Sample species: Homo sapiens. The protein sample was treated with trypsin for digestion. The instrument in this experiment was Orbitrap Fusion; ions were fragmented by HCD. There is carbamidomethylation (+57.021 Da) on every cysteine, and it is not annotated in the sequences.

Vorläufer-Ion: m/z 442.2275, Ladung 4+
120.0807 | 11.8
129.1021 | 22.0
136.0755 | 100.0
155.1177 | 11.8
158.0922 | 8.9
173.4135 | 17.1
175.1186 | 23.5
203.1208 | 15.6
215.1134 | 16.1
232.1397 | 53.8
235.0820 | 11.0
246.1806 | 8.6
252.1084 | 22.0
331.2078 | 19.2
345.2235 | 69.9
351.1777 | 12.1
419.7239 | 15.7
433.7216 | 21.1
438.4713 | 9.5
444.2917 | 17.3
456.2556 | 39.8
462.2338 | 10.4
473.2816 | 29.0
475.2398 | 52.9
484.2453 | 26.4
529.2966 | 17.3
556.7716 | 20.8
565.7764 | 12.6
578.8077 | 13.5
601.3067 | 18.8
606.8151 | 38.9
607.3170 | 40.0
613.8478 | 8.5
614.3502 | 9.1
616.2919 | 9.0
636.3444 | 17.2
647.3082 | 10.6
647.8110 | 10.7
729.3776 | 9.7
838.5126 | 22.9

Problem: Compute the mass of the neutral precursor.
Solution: That works out to 1764.881 Da: (m/z − 1.00728) × 4.

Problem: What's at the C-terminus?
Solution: Arginine, R.

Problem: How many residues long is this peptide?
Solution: 14 residues long.

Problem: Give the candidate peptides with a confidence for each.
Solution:
#1 NHVHQLHTYYQLGR	99%

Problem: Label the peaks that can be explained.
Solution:
136.0755,immonium Y
345.2235,y3
232.1397,y2
475.2398,b8-H2O 2+
456.2556,y4-NH3
473.2816,y4
484.2453,b8 2+
175.1186,y1
252.1084,b2
433.7216,b7 2+
556.7716,b9-H2O 2+
636.3444,y5
215.1134,y2-NH3
565.7764,b9 2+
351.1777,b3
235.0820,b2-NH3
647.8110,b10 2+ isotope
647.3082,b10 2+
462.2338,internal YQLG
729.3776,b6
616.2919,b5
158.0922,y1-NH3

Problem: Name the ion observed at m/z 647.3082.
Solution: m/z 647.3082 is due to b10 2+, that is, the first 10 residues (NHVHQLHTYY), charge 2+.

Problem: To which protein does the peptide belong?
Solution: Adhesion G protein-coupled receptor L3 (ADGRL3, Q9HAR2), residues 1403 to 1416.